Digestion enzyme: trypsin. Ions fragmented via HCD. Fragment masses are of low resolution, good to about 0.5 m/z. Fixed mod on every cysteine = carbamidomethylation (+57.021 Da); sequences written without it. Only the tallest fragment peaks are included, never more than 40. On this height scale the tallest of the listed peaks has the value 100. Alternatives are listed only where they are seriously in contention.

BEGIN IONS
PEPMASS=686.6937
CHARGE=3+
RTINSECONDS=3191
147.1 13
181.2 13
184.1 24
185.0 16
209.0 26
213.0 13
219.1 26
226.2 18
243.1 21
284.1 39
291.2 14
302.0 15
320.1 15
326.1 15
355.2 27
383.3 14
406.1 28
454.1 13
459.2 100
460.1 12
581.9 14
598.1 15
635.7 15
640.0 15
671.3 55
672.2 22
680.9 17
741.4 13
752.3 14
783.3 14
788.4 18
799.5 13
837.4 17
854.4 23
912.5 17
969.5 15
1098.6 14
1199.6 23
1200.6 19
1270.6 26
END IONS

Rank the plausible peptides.
NKYPDAVATWLKPDPSQK - 0.99

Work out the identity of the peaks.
[(147.1, "y1"), (226.2, "b2-NH3"), (243.1, "b2"), (406.1, "b3"), (459.2, "y4"), (460.1, "y4 M+1"), (635.7, "y11 2+"), (671.3, "y6"), (680.9, "precursor-H2O 3+"), (788.4, "b7"), (799.5, "y7"), (912.5, "y8"), (1098.6, "y9"), (1199.6, "y10"), (1200.6, "y10 M+1"), (1270.6, "y11")]

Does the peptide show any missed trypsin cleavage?
Missed cleavages: 1; C-terminal to K2.